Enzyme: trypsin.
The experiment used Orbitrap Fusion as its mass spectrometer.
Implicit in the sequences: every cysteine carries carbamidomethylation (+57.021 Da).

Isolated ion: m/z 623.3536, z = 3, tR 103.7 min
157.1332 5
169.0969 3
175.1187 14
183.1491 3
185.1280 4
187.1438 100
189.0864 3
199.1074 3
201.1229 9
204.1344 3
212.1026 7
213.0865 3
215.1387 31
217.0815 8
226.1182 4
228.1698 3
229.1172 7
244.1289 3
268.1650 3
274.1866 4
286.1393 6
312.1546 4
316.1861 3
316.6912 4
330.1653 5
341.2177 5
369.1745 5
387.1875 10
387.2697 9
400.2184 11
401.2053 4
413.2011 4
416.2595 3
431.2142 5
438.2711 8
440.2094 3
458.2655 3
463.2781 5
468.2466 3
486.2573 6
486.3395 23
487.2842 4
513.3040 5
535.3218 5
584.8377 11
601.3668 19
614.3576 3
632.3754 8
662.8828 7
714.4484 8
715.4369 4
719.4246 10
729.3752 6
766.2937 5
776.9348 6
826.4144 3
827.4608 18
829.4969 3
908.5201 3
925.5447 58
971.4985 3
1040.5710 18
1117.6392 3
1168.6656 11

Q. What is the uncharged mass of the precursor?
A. In daltons, 1867.039, from (m/z − 1.00728) × 3.

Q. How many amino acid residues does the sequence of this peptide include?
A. Residues: 17.

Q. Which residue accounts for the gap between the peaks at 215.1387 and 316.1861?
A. The step is 101.0474; threonine (T) has residue mass 101.0477 and matches it.

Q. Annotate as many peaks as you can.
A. 187.1438 = a2 | 925.5447 = y8 | 215.1387 = b2 | 486.3395 = y4 | 601.3668 = y5 | 827.4608 = y15^2 | 175.1187 = y1 | 1168.6656 = y10 | 584.8377 = y10^2 | 400.2184 = int(GVKD) | 719.4246 = y13^2 | 387.1875 = int(TDLG) | 387.2697 = y3 | 201.1229 = int(DL-CO) | 714.4484 = y6 | 217.0815 = int(TD) | 662.8828 = y12^2 | 212.1026 = int(PN) | 229.1172 = int(DL) | 286.1393 = int(DLG) | 776.9348 = y14^2 | 431.2142 = b4 | 330.1653 = int(LTD) | 463.2781 = y8^2 | 413.2011 = b4-H2O | 274.1866 = y2 | 312.1546 = int(LTD-H2O) | 244.1289 = int(KD) | 213.0865 = int(DP) | 228.1698 = int(VK) | 908.5201 = y8-NH3 | 189.0864 = int(TD-CO) | 316.1861 = b3

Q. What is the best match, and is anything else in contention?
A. TLTDLGVKDPNLDVLVR
Conf.: confident, 99%
Likely interfering peptide: GATVTFEGDITFPPPPPK (3+, m/z 624.32): 341.2177 = y3 | 438.2711 = y4 | 535.3218 = y5 | 632.3754 = y6